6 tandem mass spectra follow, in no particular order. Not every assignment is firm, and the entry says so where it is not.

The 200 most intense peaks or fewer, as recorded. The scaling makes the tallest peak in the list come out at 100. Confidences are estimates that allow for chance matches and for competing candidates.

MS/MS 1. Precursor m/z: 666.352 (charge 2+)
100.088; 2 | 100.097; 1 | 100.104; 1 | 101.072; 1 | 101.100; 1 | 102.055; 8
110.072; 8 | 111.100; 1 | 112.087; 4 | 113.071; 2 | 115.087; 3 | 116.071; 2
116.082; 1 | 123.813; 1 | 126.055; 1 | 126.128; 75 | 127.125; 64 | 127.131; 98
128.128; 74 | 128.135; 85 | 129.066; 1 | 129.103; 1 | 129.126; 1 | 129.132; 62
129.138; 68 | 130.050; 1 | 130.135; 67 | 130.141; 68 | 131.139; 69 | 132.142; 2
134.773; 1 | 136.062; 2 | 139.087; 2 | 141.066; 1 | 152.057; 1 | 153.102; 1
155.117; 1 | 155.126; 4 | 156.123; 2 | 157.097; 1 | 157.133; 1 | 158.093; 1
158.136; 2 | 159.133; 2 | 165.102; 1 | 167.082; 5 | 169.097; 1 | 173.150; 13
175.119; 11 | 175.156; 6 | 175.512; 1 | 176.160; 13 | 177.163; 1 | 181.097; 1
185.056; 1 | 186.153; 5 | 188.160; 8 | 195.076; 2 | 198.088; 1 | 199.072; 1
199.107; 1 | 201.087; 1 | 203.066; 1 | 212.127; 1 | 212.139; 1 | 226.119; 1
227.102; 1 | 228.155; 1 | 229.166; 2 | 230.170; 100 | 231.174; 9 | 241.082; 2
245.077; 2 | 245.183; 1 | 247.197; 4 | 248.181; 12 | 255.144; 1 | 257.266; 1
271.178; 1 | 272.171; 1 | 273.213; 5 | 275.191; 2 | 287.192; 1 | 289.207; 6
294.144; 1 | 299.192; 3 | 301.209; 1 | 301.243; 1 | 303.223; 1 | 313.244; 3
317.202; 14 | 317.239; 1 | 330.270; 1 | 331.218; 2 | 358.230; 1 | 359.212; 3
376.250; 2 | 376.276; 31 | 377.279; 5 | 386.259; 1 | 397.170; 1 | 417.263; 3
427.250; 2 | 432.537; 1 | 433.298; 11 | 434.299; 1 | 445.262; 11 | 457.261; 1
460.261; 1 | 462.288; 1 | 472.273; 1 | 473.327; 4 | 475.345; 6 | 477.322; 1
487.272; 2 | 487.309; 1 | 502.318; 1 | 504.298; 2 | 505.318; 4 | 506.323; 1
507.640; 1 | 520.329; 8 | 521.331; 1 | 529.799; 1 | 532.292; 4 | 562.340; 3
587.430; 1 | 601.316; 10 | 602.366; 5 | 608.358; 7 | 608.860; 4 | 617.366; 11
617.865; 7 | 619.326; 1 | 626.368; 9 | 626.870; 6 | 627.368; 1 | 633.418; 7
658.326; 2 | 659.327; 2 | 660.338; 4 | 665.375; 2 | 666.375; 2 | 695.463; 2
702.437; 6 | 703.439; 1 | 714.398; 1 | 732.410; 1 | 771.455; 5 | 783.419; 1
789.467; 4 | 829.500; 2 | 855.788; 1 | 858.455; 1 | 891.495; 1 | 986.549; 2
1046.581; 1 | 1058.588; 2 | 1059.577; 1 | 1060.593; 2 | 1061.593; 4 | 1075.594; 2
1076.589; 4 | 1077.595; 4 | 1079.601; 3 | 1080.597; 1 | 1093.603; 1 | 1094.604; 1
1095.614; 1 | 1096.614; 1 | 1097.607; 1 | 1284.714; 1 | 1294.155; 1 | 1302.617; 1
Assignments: {"376.276": "y1", "433.298": "y2", "520.329": "y3", "633.418": "y4", "317.202": "b1", "445.262": "b2", "532.292": "b3", "502.318": "y3-H2O", "702.437": "y5-H3PO4", "789.467": "y6-H3PO4", "427.250": "b2-H2O", "601.316": "b4-H3PO4", "714.398": "b5-H3PO4", "858.455": "b7-H3PO4", "289.207": "a1", "417.263": "a2", "504.298": "a3", "617.366": "precursor-H3PO4(2+)", "101.072": "Q immonium", "230.170": "whole tag", "126.128": "reporter ion", "127.125": "reporter ion", "127.131": "reporter ion", "128.128": "reporter ion", "128.135": "reporter ion", "129.126": "reporter ion", "129.132": "reporter ion", "129.138": "reporter ion", "130.135": "reporter ion", "130.141": "reporter ion", "131.139": "reporter ion", "132.142": "reporter ion iso1", "231.174": "whole tag iso1", "377.279": "y1 iso1", "434.299": "y2 iso1", "521.331": "y3 iso1", "617.865": "precursor-H3PO4(2+) iso1", "703.439": "y5-H3PO4 iso1"}
Suggested sequence: (tmt)-SQSS(ph)LSGK(tmt) 95%

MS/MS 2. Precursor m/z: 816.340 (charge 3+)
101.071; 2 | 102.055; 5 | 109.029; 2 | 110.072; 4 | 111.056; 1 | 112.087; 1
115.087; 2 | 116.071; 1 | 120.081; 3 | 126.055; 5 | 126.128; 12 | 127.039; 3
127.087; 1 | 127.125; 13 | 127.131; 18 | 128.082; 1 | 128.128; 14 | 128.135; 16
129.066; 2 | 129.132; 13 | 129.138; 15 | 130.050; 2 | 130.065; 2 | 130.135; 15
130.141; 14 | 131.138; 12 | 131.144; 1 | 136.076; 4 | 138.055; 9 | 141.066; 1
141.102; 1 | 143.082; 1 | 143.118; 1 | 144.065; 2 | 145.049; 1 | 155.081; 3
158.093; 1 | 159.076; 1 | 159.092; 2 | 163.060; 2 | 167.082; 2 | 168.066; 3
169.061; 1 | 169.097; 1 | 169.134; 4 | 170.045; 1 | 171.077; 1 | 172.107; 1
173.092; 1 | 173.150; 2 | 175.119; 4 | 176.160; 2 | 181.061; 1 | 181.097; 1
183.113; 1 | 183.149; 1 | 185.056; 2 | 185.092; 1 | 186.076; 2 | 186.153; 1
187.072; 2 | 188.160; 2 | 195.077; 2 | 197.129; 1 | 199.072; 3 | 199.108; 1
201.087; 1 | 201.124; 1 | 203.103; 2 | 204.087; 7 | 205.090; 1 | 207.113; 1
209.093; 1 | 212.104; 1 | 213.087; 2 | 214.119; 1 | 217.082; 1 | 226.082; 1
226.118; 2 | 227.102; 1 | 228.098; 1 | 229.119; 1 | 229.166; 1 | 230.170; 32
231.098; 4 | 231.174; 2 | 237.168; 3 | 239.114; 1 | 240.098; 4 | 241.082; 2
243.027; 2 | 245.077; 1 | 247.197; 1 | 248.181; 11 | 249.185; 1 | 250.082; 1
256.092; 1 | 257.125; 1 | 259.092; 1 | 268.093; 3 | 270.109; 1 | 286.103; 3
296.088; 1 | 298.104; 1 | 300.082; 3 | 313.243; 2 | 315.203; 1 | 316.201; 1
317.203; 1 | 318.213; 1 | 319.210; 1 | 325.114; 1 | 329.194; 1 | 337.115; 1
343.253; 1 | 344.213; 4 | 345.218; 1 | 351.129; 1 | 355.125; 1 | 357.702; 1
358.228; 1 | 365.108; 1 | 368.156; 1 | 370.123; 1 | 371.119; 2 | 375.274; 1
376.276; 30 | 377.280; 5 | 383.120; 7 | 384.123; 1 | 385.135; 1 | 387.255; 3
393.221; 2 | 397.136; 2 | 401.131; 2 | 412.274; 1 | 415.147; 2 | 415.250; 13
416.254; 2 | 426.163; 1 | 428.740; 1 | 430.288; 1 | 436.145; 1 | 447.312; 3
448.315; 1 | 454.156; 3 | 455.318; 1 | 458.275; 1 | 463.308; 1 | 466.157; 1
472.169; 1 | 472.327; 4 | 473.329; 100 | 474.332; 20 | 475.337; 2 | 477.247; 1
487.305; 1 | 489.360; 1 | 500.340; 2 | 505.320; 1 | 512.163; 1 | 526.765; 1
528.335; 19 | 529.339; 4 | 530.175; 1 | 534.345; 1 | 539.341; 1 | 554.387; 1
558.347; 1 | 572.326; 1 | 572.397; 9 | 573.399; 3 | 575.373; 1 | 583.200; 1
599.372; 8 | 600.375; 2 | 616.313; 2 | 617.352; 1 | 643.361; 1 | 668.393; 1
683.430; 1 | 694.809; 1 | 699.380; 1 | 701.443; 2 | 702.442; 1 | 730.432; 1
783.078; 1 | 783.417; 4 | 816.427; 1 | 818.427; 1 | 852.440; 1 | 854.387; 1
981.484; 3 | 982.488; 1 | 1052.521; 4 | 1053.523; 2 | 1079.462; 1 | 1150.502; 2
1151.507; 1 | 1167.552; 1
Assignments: {"376.276": "y1", "473.329": "y2", "237.168": "y2(2+)", "572.397": "y3", "701.443": "y4", "344.213": "b1", "415.250": "b2", "528.335": "b3", "599.372": "b4", "455.318": "y2-H2O", "554.387": "y3-H2O", "683.430": "y4-H2O", "668.393": "b5-H3PO4", "783.417": "b6-H3PO4", "1079.462": "b8-H3PO4", "1150.502": "b9-H3PO4", "387.255": "a2", "500.340": "a3", "159.076": "internal-AD-CO", "169.134": "internal-VP-CO", "173.092": "internal-EA-CO", "187.072": "internal-AD", "197.129": "internal-VP", "199.072": "internal-DT-H2O", "201.087": "internal-EA", "201.124": "internal-EV-CO", "203.103": "internal-TE-CO", "213.087": "internal-TE-H2O", "217.082": "internal-DT", "229.119": "internal-EV", "231.098": "internal-TE", "102.055": "E immonium", "230.170": "whole tag", "126.128": "reporter ion", "127.125": "reporter ion", "127.131": "reporter ion", "128.128": "reporter ion", "128.135": "reporter ion", "129.132": "reporter ion", "129.138": "reporter ion", "130.135": "reporter ion", "130.141": "reporter ion", "131.138": "reporter ion", "131.144": "reporter ion", "231.174": "whole tag iso1", "345.218": "b1 iso1", "377.280": "y1 iso1", "416.254": "b2 iso1", "474.332": "y2 iso1", "475.337": "y2 iso2", "529.339": "b3 iso1", "573.399": "y3 iso1", "600.375": "b4 iso1", "702.442": "y4 iso1", "1151.507": "b9-H3PO4 iso1"}
Suggested sequence: (tmt)-NAIAS(ph)DS(ph)EADS(ph)DTEVPK(tmt) 65%; (tmt)-NAIAS(ph)DS(ph)EADSDT(ph)EVPK(tmt) 20%; (tmt)-NAIAS(ph)DSEADS(ph)DT(ph)EVPK(tmt) 10%

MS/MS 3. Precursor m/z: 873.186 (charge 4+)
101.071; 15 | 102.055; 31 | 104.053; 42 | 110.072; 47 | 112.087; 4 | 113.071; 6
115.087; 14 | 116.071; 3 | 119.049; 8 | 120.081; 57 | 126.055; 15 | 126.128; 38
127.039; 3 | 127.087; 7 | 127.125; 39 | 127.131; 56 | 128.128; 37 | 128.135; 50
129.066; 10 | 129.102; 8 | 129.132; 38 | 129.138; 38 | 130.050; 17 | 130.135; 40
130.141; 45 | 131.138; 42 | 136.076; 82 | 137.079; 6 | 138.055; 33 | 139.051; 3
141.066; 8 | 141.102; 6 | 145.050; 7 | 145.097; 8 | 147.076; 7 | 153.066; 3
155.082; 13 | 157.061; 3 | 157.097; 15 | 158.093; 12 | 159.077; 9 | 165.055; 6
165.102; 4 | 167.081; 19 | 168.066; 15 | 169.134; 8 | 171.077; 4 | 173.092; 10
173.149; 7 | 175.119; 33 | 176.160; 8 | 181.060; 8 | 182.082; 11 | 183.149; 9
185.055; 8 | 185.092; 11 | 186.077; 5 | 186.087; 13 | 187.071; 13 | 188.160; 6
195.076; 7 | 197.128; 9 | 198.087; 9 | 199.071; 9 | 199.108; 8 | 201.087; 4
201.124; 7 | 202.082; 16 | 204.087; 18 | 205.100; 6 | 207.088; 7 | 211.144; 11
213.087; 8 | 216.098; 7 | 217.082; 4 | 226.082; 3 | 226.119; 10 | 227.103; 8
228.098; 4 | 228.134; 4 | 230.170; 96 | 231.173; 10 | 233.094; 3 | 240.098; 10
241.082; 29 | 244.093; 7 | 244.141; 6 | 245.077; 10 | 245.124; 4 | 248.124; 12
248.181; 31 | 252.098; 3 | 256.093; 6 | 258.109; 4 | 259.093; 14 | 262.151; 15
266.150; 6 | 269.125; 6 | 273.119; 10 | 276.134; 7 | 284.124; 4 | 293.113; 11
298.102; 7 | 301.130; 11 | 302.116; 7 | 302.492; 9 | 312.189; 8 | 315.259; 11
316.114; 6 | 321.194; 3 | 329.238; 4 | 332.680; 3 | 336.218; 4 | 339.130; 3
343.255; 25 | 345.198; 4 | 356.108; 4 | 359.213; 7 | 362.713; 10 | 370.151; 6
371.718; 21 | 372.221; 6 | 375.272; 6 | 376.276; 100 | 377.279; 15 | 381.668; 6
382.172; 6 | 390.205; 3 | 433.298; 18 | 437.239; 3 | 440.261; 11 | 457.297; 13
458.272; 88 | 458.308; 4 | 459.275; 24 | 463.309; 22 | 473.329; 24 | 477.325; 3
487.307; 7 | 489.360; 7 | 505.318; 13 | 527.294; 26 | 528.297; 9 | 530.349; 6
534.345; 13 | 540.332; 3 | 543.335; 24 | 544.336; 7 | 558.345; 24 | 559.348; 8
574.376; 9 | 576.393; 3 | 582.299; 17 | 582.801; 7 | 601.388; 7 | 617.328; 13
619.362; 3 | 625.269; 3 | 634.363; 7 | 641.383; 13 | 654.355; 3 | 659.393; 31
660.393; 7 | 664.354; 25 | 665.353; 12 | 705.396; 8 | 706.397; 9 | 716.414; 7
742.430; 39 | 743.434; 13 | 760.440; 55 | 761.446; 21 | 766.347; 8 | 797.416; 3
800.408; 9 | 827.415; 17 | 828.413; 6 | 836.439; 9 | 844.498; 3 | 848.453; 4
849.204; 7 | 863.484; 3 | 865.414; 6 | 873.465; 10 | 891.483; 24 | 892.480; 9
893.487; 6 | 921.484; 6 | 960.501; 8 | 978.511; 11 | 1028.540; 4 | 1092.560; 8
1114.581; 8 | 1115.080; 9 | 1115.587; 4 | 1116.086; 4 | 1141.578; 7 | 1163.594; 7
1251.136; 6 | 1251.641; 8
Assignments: none made
Suggested sequence: not identified

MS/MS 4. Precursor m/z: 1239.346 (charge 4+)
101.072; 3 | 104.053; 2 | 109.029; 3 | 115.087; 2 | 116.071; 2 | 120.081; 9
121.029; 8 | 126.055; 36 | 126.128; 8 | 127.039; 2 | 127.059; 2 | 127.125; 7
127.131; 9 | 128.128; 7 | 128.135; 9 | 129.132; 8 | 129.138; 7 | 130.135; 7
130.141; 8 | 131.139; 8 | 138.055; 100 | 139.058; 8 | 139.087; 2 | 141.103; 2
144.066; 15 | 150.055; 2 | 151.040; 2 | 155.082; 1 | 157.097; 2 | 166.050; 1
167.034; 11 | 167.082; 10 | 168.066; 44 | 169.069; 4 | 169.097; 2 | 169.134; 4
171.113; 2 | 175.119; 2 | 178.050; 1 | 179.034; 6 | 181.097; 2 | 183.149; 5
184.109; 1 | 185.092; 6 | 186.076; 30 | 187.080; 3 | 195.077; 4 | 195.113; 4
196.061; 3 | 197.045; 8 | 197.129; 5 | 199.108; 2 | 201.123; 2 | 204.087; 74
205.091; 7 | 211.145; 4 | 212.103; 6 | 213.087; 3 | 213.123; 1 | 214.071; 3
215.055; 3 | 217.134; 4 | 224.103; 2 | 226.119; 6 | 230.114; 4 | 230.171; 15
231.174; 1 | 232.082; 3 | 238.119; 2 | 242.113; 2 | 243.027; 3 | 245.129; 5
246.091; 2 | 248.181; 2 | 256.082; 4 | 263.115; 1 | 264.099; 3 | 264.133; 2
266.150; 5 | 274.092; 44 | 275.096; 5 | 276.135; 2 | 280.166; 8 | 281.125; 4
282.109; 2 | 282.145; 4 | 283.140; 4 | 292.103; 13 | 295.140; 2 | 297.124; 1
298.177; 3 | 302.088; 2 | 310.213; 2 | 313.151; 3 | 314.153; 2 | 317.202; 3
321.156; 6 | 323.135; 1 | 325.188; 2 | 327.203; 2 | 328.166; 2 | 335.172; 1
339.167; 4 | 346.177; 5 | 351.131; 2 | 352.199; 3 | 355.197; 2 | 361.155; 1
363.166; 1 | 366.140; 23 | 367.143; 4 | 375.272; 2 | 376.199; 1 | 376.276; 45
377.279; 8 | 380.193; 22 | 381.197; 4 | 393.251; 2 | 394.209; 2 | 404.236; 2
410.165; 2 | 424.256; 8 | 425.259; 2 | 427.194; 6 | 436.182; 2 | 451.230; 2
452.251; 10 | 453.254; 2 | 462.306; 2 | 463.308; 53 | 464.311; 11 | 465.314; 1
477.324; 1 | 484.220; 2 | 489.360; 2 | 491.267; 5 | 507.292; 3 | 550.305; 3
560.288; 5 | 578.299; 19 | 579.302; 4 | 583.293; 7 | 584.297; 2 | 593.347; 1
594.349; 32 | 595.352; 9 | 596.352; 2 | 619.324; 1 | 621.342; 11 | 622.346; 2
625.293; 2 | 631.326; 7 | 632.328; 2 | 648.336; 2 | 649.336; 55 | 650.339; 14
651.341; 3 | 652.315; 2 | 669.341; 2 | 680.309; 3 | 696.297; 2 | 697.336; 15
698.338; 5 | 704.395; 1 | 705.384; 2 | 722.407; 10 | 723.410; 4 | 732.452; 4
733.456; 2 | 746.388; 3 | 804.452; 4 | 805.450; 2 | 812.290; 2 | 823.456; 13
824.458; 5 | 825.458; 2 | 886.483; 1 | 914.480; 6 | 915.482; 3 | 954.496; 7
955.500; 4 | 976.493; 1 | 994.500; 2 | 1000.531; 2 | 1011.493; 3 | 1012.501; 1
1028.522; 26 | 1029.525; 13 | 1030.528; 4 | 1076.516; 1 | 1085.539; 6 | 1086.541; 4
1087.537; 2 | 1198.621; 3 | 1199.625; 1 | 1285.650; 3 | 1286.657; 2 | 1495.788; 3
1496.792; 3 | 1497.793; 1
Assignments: none made
Suggested sequence: none found

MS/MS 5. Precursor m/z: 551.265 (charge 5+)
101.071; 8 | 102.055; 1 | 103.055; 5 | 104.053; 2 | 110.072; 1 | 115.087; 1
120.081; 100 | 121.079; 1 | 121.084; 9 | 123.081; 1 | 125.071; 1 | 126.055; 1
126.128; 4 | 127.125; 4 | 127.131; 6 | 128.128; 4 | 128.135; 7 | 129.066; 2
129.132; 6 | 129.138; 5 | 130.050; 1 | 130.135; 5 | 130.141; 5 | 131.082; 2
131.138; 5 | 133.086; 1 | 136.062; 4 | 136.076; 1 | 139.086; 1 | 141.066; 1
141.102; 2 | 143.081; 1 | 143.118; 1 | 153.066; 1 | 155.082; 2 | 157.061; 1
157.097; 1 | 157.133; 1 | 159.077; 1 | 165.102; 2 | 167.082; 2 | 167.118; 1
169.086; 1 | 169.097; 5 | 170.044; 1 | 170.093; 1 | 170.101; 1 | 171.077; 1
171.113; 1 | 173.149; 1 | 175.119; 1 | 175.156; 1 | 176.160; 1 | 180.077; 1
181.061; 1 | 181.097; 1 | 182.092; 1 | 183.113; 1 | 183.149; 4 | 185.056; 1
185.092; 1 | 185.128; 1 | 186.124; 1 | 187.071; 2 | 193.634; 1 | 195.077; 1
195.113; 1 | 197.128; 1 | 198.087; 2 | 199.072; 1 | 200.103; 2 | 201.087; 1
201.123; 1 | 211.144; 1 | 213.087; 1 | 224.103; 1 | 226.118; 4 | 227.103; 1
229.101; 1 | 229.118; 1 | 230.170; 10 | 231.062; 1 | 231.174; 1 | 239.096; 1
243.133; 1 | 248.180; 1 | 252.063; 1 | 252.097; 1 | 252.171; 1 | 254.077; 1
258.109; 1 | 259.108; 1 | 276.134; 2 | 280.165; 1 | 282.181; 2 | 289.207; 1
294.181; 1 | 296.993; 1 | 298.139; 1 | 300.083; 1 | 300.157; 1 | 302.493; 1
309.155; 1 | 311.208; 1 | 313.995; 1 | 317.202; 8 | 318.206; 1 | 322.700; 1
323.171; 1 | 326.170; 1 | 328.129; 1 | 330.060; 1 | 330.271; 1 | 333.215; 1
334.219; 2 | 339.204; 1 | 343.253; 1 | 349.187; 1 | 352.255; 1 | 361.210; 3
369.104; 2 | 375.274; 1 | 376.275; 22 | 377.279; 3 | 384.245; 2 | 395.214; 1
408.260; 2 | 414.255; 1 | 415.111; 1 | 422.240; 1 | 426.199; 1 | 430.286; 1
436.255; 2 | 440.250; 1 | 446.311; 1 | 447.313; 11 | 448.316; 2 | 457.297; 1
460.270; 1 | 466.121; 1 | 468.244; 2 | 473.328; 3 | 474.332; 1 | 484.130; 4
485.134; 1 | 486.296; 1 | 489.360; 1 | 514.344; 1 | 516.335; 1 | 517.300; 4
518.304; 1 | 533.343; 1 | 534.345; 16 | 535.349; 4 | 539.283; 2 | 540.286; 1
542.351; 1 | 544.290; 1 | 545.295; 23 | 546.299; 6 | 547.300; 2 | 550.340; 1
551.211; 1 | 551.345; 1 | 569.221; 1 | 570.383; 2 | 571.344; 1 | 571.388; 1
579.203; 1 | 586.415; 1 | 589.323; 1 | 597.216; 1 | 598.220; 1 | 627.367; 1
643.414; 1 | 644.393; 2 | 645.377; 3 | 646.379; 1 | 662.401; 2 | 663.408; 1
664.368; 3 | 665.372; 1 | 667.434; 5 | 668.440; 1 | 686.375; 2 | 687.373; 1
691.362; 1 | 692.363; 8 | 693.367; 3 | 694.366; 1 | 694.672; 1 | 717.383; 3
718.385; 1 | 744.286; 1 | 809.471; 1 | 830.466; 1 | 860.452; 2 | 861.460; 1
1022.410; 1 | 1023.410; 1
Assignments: none made
Suggested sequence: no confident match

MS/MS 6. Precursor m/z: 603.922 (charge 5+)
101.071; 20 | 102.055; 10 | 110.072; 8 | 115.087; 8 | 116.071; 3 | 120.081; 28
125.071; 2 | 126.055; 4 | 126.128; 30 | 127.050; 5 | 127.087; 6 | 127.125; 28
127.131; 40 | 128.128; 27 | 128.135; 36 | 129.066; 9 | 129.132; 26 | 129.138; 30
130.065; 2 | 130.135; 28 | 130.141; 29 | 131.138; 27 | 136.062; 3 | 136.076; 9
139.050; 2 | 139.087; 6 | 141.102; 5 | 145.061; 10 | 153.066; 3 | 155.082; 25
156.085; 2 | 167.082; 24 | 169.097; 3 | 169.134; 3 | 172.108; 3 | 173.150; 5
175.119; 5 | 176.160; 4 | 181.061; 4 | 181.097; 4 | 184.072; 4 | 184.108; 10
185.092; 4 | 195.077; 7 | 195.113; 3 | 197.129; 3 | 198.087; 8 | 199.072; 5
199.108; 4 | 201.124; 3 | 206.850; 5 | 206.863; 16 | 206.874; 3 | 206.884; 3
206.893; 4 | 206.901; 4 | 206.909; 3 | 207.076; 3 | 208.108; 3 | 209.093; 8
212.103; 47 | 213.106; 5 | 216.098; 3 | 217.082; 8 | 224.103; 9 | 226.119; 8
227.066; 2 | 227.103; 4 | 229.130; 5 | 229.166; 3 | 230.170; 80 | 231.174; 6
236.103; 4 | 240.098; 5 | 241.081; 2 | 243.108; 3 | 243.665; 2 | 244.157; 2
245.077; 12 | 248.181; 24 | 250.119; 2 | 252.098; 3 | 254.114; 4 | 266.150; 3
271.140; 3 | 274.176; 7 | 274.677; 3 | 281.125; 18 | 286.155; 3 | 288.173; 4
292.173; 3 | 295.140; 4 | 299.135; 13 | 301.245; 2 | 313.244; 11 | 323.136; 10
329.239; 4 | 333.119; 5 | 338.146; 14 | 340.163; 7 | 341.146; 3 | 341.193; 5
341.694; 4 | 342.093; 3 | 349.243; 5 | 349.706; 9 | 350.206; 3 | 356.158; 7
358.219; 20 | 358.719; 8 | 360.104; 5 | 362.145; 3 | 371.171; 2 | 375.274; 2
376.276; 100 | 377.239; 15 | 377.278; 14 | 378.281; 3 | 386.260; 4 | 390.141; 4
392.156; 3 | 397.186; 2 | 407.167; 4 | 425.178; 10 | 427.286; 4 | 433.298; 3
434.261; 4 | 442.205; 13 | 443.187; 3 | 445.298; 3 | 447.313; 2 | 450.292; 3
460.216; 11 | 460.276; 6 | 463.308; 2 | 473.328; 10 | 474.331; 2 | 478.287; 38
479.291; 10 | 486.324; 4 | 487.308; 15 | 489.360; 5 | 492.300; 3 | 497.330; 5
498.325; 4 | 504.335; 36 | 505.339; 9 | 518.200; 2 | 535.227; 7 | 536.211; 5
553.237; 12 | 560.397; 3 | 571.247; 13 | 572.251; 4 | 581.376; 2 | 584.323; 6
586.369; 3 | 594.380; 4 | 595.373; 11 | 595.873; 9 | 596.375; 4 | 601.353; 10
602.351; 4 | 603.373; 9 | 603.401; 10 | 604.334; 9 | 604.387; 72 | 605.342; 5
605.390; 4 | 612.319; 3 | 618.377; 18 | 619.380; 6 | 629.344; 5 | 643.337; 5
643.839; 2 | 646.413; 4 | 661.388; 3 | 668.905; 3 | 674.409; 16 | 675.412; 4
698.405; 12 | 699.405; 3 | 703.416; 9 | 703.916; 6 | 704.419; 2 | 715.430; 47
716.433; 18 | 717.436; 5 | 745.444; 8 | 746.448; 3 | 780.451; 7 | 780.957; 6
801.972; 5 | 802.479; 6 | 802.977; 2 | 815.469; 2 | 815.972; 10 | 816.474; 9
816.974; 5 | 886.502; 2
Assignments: none made
Suggested sequence: unidentified

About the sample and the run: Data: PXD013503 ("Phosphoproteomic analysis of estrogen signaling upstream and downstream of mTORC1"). The sample derives from Homo sapiens. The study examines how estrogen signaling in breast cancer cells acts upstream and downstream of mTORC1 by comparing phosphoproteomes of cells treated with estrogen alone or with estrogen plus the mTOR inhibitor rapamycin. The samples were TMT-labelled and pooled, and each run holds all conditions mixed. MS instrument: Q Exactive.